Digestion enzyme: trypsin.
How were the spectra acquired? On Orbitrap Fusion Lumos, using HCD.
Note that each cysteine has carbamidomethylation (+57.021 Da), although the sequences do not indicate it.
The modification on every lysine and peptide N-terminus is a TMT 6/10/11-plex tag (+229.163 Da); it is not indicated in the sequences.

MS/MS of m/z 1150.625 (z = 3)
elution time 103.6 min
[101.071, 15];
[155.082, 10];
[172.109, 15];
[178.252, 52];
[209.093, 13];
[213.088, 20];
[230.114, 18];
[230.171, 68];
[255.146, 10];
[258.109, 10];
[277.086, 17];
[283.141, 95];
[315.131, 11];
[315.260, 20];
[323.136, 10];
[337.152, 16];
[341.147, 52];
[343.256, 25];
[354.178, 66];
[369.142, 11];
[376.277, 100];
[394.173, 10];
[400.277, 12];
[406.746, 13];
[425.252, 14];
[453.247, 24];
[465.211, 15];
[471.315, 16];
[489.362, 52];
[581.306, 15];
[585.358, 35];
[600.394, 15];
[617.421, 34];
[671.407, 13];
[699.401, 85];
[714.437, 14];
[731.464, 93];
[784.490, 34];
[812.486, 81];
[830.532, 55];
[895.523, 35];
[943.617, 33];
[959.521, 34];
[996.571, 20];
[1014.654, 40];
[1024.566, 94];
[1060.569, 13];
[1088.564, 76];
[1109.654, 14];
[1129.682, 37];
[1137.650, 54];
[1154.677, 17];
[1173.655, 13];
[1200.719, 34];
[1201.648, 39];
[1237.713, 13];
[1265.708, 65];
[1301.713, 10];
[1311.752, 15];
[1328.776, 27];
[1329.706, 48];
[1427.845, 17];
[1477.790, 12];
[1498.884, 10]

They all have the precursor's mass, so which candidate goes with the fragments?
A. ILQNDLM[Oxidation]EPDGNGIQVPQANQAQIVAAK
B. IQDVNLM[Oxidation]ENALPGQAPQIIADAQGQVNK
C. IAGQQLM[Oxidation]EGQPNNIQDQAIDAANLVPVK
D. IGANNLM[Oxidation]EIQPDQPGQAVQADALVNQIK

Answer: D
Matched b and y ions by option: 3 for A, 3 for B, 3 for C and 22 for D.

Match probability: 0.99
Identified fragments: 376.277 -> y1, 489.362 -> y2, 617.421 -> y3, 731.464 -> y4, 830.532 -> y5, 943.617 -> y6, 1014.654 -> y7, 1129.682 -> y8, 1200.719 -> y9, 1328.776 -> y10, 1427.845 -> y11, 1498.884 -> y12, 343.256 -> b1, 400.277 -> b2, 471.315 -> b3, 585.358 -> b4, 699.401 -> b5, 812.486 -> b6, 959.521 -> b7, 1088.564 -> b8, 1201.648 -> b9, 1329.706 -> b10, 600.394 -> y3-NH3, 1311.752 -> y10-NH3, 895.523 -> b7-CH4SO, 1024.566 -> b8-CH4SO, 1137.650 -> b9-CH4SO, 1265.708 -> b10-CH4SO, 1477.790 -> b12-CH4SO, 315.260 -> a1, 671.407 -> a5, 784.490 -> a6, 1060.569 -> a8, 1173.655 -> a9, 1301.713 -> a10, 155.082 -> int PG, 213.088 -> int PD, 258.109 -> int ADA, 277.086 -> int M[Oxidation]E, 283.141 -> int QPG, 315.131 -> int QAD, 341.147 -> int QPD, 354.178 -> int PGQA, 453.247 -> int PGQAV, 581.306 -> int PGQAVQ, 101.071 -> immonium Q, 230.171 -> tag ion